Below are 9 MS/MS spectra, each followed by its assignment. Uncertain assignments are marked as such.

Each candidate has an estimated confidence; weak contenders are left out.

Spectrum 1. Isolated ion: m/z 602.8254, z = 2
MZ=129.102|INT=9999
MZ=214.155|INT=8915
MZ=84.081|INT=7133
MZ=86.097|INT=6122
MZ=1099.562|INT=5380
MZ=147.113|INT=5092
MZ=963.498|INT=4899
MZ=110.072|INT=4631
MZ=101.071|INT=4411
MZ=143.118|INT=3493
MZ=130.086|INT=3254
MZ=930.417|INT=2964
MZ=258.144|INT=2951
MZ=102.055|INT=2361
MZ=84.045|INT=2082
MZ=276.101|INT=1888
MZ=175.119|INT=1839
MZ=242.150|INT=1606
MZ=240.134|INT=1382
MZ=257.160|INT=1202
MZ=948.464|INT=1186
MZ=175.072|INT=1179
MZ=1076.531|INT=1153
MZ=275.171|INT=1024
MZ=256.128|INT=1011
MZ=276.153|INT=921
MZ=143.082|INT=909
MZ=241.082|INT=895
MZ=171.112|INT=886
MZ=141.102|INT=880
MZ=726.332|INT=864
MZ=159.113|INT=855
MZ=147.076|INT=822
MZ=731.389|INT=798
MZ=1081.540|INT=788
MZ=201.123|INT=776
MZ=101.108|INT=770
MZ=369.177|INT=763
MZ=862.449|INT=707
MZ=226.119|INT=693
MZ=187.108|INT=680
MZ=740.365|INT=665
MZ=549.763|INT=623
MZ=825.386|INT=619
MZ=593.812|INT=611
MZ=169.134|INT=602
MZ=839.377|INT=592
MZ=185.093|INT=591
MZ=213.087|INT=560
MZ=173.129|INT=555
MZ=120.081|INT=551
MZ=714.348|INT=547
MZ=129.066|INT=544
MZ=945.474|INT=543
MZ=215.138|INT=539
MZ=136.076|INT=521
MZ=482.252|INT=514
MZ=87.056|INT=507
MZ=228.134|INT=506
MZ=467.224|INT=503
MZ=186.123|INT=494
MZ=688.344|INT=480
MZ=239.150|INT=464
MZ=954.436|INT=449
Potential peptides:
* [Carbamidomethyl]-AITEKETVEK, likely
Observed mass: 1203.636 Da
Assigned peaks: 84.045 is immonium E-H2O, 84.081 is immonium K-NH3, 86.097 is immonium L/I, 101.071 is a1, 101.108 is immonium K, 102.055 is immonium E, 129.066 is b1, 129.102 is y1-H2O, 130.086 is y1-NH3, 147.113 is y1, 214.155 is a2, 242.150 is b2, 258.144 is y2-H2O, 276.153 is y2, 482.252 is y8^2+, 862.449 is y7, 963.498 is y8

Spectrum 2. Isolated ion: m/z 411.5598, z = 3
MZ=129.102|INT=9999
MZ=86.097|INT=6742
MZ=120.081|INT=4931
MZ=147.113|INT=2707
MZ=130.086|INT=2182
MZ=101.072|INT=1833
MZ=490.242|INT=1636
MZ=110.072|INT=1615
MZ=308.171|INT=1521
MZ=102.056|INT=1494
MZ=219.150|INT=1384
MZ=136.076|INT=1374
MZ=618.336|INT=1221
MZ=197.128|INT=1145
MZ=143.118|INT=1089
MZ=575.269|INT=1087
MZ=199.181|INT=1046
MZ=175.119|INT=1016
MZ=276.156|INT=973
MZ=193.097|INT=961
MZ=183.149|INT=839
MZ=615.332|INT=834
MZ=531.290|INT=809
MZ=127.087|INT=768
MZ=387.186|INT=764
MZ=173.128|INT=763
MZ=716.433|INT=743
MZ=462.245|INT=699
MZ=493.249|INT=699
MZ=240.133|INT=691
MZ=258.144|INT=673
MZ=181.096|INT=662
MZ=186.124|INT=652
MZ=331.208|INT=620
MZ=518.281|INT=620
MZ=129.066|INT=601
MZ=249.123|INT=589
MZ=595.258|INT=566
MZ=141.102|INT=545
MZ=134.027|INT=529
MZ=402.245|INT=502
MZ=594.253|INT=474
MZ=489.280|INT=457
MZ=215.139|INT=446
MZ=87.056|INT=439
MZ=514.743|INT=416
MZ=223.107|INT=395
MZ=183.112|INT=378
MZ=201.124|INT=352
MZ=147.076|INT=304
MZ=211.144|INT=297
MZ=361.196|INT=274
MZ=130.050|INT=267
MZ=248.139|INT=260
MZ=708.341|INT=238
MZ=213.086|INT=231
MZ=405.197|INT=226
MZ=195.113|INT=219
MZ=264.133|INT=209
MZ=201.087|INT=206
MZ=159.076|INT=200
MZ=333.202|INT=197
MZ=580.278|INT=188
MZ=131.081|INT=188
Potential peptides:
* [Carbamidomethyl]-RFEKPLEEK, toss-up
Observed mass: 1231.658 Da
Assigned peaks: 86.097 is immonium L/I, 102.056 is immonium E, 120.081 is immonium F, 129.102 is y1-H2O, 130.086 is y1-NH3, 147.113 is y1, 258.144 is y2-H2O, 276.156 is y2, 308.171 is y5^2+, 333.202 is a2, 361.196 is b2, 387.186 is y3-H2O, 405.197 is y3, 462.245 is a3, 490.242 is b3, 518.281 is y4, 615.332 is y5, 618.336 is b4

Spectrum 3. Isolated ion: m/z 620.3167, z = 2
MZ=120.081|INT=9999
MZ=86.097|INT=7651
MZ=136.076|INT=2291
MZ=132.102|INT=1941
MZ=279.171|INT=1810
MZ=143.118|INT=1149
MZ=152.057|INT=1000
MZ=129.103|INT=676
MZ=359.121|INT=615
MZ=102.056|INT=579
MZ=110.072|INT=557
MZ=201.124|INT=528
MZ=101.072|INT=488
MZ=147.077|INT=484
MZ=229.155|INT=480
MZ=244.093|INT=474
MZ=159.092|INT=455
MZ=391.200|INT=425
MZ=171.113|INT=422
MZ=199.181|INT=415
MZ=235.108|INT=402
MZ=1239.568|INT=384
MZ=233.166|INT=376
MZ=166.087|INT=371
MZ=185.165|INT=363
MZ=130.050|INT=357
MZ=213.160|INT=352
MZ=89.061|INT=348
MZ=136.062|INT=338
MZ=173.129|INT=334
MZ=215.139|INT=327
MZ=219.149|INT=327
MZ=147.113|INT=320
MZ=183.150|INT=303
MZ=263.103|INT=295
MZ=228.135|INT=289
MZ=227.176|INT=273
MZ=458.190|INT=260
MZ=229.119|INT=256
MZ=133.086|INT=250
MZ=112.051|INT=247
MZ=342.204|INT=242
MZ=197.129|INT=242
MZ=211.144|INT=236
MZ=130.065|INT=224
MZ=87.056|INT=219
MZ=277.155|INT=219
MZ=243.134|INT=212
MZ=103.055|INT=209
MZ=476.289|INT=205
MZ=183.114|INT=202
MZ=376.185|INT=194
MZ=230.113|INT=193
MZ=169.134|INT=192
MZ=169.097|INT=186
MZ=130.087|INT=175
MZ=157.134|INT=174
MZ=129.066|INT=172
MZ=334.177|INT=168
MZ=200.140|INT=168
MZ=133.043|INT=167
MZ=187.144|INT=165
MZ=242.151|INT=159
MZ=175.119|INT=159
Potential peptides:
* GLYGINEDVFL, toss-up
Observed mass: 1238.619 Da
Assigned peaks: 86.097 is immonium L/I, 87.056 is immonium N, 102.056 is immonium E, 120.081 is immonium F, 132.102 is y1, 136.076 is immonium Y, 143.118 is a2, 171.113 is b2, 200.140 is int. IN-CO, 228.135 is int. IN, 244.093 is int. NE, 277.155 is int. LY, 279.171 is y2, 334.177 is b3, 359.121 is int. NED, 391.200 is b4, 458.190 is int. NEDV

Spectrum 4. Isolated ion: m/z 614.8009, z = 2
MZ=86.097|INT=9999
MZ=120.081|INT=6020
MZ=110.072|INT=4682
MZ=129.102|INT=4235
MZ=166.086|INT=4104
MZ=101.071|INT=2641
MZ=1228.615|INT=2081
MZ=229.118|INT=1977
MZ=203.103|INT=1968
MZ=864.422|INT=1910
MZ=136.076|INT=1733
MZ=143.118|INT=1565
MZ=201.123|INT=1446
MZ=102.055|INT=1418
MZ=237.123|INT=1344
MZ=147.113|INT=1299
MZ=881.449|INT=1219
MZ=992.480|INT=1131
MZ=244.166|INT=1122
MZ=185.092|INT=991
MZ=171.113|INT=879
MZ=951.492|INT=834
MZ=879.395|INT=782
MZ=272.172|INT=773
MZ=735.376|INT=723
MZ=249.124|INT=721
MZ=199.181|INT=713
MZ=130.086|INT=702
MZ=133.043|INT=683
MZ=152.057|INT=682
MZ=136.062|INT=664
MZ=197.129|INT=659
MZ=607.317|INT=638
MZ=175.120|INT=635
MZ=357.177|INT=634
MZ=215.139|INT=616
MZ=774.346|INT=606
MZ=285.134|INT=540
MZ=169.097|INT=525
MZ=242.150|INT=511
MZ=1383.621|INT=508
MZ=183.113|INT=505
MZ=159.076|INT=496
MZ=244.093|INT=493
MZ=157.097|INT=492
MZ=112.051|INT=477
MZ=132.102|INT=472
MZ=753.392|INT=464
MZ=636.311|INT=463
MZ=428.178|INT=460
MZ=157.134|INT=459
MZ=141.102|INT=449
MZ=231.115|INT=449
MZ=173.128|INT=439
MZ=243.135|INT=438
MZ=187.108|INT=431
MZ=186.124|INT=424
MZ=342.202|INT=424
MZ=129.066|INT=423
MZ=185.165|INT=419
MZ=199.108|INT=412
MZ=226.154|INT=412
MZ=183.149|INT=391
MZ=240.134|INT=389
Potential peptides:
* IDQLHQEQAF, near certain
Monoisotopic mass: 1227.5884 Da
Source protein: Sorting nexin-2 (Snx2, Q9CWK8)
Taxon: Mus musculus
Observed mass: 1227.587 Da
Order taken from the database: I1-D2, L4-H5
Assigned peaks: 86.097 is immonium L/I, 101.071 is immonium Q, 102.055 is immonium E, 110.072 is immonium H, 120.081 is immonium F, 166.086 is y1, 201.123 is a2, 229.118 is b2, 237.123 is y2, 242.150 is int. QL, 244.093 is int. DQ, 357.177 is b3, 607.317 is b5, 735.376 is b6, 864.422 is b7, 992.480 is b8

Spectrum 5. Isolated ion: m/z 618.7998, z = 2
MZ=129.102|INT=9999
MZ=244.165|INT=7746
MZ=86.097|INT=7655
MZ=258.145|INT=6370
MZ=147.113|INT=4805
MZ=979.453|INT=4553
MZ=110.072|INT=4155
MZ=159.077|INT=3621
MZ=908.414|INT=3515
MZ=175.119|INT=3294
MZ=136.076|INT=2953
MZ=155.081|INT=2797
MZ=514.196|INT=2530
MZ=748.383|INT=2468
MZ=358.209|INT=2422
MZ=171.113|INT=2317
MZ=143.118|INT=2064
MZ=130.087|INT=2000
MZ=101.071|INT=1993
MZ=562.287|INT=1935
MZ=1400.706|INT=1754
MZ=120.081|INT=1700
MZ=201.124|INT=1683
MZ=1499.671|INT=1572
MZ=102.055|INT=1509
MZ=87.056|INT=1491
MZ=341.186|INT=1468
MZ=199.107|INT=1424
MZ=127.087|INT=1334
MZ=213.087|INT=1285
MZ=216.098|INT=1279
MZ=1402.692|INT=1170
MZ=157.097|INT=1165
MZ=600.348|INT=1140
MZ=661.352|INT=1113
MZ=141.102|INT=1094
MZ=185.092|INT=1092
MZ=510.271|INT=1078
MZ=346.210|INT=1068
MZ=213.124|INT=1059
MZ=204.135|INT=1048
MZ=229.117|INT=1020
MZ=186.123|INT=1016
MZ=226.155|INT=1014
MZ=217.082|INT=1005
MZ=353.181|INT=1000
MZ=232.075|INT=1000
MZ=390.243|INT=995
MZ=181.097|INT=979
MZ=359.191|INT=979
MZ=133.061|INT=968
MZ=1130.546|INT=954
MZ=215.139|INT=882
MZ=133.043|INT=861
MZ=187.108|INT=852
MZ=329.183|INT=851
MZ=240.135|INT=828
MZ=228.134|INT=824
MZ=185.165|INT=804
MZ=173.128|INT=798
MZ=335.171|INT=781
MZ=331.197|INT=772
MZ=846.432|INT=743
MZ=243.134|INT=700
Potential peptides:
* TGVAC[Carbamidomethyl]SVSQ[Deamidated]AQK, very likely
* TGVAC[Carbamidomethyl]SVSQAQ[Deamidated]K, long shot
Monoisotopic mass: 1235.5816 Da
Observed mass: 1235.585 Da
Order taken from the database: T1-G2, S8-Q9, A10-Q11
Assigned peaks, taking the likeliest candidate: 101.071 is immonium Q, 129.102 is y1-H2O, 130.087 is y1-NH3, 133.043 is immonium C(cam), 147.113 is y1, 159.077 is b2, 228.134 is int. GVA, 240.135 is b3-H2O, 258.145 is b3, 329.183 is b4, 346.210 is y3, 562.287 is y5, 661.352 is y6, 748.383 is y7, 908.414 is y8, 979.453 is y9

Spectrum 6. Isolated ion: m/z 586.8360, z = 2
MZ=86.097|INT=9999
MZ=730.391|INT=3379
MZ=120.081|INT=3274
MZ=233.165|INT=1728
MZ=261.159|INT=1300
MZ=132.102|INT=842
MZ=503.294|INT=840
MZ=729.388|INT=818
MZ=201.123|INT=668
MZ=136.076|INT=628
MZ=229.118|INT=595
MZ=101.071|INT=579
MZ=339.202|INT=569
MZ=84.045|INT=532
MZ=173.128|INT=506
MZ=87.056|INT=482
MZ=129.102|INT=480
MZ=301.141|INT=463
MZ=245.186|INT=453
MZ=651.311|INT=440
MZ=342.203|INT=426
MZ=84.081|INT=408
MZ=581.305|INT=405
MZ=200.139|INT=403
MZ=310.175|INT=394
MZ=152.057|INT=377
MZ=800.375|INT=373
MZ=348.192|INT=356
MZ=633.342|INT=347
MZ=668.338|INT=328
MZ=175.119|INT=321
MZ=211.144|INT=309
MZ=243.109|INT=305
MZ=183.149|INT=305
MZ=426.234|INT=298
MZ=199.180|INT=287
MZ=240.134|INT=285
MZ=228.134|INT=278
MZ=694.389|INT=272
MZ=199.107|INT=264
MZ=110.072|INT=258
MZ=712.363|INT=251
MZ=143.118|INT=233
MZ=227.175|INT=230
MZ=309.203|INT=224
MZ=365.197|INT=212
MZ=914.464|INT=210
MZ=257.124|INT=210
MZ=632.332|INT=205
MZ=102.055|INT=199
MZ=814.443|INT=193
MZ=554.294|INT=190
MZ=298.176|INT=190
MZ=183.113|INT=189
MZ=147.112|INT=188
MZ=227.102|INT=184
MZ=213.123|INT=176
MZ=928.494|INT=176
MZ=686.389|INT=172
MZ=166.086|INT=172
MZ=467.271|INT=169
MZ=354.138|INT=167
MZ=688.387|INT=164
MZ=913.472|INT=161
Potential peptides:
* FLSPLQQNLL, likely
Observed mass: 1171.657 Da
Assigned peaks: 84.045 is immonium Q-NH3, 86.097 is immonium L/I, 87.056 is immonium N, 101.071 is immonium Q, 120.081 is immonium F, 132.102 is y1, 173.128 is int. LS-CO, 183.113 is int. LS-H2O, 183.149 is int. PL-CO, 200.139 is int. NL-CO, 201.123 is int. LS, 211.144 is int. PL, 227.175 is y2-H2O, 228.134 is int. NL, 233.165 is a2, 243.109 is int. QN, 245.186 is y2, 257.124 is int. QQ, 261.159 is b2, 298.176 is int. LSP, 339.202 is int. PLQ, 342.203 is y3-NH3, 348.192 is b3, 426.234 is int. SPLQ, 581.305 is int. PLQQN, 686.389 is b6, 694.389 is int. PLQQNL, 814.443 is b7, 928.494 is b8

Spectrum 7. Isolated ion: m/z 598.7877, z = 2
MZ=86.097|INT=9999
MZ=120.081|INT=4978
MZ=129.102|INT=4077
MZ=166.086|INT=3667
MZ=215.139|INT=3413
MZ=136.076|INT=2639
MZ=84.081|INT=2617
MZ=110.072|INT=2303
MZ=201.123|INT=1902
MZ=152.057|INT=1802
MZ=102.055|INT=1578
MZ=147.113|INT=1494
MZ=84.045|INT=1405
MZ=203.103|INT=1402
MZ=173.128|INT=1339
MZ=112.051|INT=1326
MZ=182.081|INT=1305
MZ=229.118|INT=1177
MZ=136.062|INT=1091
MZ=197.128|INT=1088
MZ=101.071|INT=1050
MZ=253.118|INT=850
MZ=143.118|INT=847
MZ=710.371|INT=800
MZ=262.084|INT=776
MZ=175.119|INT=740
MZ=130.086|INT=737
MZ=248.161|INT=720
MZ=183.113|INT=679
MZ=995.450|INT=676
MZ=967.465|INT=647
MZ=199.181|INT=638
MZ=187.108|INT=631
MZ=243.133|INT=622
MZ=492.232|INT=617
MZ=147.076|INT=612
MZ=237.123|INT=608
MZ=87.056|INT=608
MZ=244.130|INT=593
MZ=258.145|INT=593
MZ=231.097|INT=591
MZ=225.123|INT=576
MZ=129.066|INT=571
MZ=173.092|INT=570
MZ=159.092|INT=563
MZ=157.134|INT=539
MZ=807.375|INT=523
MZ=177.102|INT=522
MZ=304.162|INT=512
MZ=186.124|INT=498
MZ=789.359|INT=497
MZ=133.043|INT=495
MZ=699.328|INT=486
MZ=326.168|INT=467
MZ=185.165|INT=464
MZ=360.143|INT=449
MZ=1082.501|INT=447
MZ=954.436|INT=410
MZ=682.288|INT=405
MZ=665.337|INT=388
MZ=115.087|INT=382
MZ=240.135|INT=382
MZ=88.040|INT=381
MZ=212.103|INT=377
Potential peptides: none found
Observed mass: 1195.561 Da

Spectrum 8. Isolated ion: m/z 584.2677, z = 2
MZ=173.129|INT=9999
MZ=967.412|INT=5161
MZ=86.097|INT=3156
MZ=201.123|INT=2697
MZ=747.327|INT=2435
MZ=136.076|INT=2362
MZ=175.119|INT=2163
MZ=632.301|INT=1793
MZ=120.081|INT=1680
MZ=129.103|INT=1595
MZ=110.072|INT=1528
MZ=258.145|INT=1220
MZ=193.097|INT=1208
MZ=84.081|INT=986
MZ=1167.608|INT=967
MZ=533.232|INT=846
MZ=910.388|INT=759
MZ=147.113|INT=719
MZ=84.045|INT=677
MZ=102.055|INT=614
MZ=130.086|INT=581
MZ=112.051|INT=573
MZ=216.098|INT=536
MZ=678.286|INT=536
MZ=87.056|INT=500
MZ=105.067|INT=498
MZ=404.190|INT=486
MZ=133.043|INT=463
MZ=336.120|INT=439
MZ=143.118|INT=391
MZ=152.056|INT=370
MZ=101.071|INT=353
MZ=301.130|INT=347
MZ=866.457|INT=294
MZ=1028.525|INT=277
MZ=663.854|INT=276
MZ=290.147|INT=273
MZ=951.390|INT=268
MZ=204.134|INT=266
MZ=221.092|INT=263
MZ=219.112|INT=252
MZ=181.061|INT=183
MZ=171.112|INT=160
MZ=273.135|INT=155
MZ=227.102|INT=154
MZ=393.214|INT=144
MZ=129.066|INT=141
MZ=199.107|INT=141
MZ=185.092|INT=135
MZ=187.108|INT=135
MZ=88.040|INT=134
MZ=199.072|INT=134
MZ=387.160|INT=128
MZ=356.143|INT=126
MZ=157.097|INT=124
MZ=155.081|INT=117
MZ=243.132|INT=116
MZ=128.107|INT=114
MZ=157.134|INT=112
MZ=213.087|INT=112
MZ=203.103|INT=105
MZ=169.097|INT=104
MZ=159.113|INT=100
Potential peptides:
* SLGYDVENDR, near certain
Monoisotopic mass: 1166.5204 Da
Source protein: Alpha-actinin-4 (Actn4, P57780)
Taxon: Mus musculus
Observed mass: 1166.521 Da
Order taken from the database: S1-L2
Assigned peaks: 84.045 is immonium E-H2O, 86.097 is immonium L/I, 87.056 is immonium N, 88.040 is immonium D, 102.055 is immonium E, 136.076 is immonium Y, 143.118 is int. LG-CO, 171.112 is int. LG, 173.129 is a2, 175.119 is y1, 193.097 is int. GY-CO, 201.123 is b2, 221.092 is int. GY, 258.145 is b3, 290.147 is y2, 336.120 is int. GYD, 387.160 is y3-NH3, 404.190 is y3, 533.232 is y4, 632.301 is y5, 747.327 is y6, 910.388 is y7, 967.412 is y8

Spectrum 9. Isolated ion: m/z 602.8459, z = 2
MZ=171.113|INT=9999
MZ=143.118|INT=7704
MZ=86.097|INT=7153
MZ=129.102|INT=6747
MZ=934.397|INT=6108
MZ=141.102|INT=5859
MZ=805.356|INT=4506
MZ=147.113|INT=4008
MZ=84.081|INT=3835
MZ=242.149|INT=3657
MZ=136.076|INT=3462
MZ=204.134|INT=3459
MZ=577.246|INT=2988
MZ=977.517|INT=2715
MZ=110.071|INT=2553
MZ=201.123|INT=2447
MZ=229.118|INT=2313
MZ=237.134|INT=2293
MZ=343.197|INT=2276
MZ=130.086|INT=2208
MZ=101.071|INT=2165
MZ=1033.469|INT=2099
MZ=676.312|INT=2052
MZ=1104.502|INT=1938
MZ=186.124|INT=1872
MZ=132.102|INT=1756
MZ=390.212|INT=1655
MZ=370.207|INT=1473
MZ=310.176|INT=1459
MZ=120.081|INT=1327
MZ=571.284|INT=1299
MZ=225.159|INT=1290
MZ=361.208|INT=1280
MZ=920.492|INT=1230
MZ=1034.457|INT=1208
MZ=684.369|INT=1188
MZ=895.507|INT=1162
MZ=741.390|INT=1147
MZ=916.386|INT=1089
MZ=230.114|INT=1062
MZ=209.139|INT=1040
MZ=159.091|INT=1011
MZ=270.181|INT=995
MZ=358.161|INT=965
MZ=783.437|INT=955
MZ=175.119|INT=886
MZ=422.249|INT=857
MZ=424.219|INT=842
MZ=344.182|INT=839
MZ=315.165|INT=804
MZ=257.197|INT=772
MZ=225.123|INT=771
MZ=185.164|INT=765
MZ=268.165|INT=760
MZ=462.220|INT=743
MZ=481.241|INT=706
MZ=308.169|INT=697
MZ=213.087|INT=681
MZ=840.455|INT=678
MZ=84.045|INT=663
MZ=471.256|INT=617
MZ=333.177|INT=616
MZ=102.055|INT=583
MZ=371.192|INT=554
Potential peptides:
* [Carbamidomethyl]-KVHVIFNYK, toss-up
* K[Carbamidomethyl]VHVIFNYK, long shot
* KVH[Carbamidomethyl]VIFNYK, long shot
Observed mass: 1203.677 Da
Assigned peaks, taking the likeliest candidate: 84.081 is immonium K-NH3, 86.097 is immonium L/I, 110.071 is immonium H, 120.081 is immonium F, 129.102 is y1-H2O, 130.086 is y1-NH3, 136.076 is immonium Y, 147.113 is y1, 186.124 is b1, 257.197 is a2, 268.165 is b2-NH3, 310.176 is y2, 422.249 is b3, 424.219 is y3, 571.284 is y4, 684.369 is y5, 783.437 is y6, 895.507 is b7, 920.492 is y7

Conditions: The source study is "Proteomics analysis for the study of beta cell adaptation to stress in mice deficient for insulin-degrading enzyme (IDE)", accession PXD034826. The sample was sourced from Mus musculus. The peptides result from digestion with trypsin. The instrument used was timsTOF. These are deconvoluted peaks, so an ion of higher charge, the precursor included, can appear at its 1+ m/z.